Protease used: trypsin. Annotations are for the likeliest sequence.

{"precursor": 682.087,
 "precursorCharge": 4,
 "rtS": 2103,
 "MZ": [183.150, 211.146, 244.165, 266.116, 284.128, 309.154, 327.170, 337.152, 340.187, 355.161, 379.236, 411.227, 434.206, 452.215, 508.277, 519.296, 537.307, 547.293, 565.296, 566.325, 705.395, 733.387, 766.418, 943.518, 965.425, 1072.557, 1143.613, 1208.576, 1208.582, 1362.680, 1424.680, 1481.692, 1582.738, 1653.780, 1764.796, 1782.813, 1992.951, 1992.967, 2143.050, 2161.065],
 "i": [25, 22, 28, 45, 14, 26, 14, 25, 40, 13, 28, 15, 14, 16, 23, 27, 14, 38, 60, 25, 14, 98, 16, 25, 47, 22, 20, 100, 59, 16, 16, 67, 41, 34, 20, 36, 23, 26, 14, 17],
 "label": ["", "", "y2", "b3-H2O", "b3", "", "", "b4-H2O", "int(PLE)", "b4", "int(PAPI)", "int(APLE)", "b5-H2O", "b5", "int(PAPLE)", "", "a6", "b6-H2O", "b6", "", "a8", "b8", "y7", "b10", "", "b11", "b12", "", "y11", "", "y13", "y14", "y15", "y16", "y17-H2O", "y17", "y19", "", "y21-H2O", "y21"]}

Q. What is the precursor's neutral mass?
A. Multiplying (m/z − 1.00728) by 4 gives a neutral mass of 2724.319 Da.

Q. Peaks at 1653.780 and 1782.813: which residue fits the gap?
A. A residue mass of 129.043, that of glutamate (E), matches the observed gap of 129.033.

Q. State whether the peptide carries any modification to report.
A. No modification to report.

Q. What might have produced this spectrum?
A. EGPAPIPAPLEATGSEPTEDAEGHKPK
Confidence: very strong, 99%

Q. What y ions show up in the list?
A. y2, y7, y11, y13, y14, y15, y16, y17, y19 and y21.

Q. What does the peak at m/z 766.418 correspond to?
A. Identity of m/z 766.418: y7 - the last 7 residues (AEGHKPK), charge 1+.

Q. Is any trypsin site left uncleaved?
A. No site was missed.

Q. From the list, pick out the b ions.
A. b3, b4, b5, b6, b8, b10, b11 and b12.